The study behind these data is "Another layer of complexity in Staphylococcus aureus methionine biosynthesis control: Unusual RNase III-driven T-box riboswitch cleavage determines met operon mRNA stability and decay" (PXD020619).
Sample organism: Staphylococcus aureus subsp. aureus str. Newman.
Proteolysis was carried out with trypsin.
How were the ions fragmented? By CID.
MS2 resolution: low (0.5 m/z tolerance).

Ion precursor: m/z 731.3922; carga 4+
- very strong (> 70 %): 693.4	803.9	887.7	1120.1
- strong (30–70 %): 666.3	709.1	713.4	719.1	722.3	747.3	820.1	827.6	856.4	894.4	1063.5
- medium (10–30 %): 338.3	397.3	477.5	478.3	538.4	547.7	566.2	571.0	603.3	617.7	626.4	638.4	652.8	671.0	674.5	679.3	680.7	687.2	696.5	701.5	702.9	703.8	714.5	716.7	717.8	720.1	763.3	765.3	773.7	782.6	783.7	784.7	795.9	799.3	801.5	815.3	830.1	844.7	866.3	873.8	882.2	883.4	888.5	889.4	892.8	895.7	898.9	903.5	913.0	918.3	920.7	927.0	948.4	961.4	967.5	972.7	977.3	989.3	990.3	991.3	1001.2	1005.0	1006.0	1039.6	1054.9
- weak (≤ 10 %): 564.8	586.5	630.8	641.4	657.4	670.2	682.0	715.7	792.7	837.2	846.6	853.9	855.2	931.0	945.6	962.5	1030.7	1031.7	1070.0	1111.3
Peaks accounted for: 747.3 = y19+++; 803.9 = y21+++; 820.1 = y14++; 827.6 = y22+++; 913.0 = y15++; 920.7 = b17++; 1006.0 = y17++; 1063.5 = y18++; 1120.1 = y19++
Top hit: ELLSAGIIDDAWLAEIEAEHK(+8)DIINK(+8)
Match confidence: near certain, 99%
Theoretical neutral mass: 2921.5357 Da | Error: +1.4 ppm | Share of listed intensity explained: 22% | Cleavages seen: 8 of 25 | Source protein: 2-oxoisovalerate dehydrogenase subunit alpha (NWMN_1423, A0A0H3K8A9) | Taxon: Staphylococcus aureus | Observed mass: 2921.540 Da